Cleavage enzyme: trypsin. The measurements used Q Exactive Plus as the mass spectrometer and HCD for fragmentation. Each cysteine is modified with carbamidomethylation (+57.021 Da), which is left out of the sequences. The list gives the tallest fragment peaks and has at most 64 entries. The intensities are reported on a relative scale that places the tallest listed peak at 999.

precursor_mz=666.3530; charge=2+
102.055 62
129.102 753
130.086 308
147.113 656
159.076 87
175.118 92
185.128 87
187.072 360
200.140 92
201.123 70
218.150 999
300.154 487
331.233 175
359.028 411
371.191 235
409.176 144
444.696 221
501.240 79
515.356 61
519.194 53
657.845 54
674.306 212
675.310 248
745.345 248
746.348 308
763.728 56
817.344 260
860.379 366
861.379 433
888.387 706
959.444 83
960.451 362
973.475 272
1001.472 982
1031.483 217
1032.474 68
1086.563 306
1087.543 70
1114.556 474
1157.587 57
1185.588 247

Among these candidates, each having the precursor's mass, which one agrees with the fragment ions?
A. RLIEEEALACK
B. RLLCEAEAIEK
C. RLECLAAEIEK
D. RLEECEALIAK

Option D: RLEECEALIAK. Count of matched b and y ions: 2 for A, 2 for B, 2 for C and 12 for D.

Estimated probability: 0.99
Assigned peaks:
* 147.113 = y1
* 218.150 = y2
* 331.233 = y3
* 515.356 = y5
* 817.344 = b6
* 409.176 = b6²⁺
* 888.387 = b7
* 444.696 = b7²⁺
* 1001.472 = b8
* 501.240 = b8²⁺
* 1114.556 = b9
* 1185.588 = b10
* 129.102 = y1-H2O
* 130.086 = y1-NH3
* 200.140 = y2-H2O
* 201.123 = y2-NH3
* 1157.587 = y10-H2O
* 973.475 = a8
* 1086.563 = a9
* 657.845 = p-NH3²⁺
* 185.128 = int AL
* 102.055 = E immonium
Likely also present: DALAVDAPEGSER (2+), giving y1 175.118, b2 187.072, b3 300.154, b4 371.191, y6 674.306, y7 745.345, y8 860.379, y9 959.444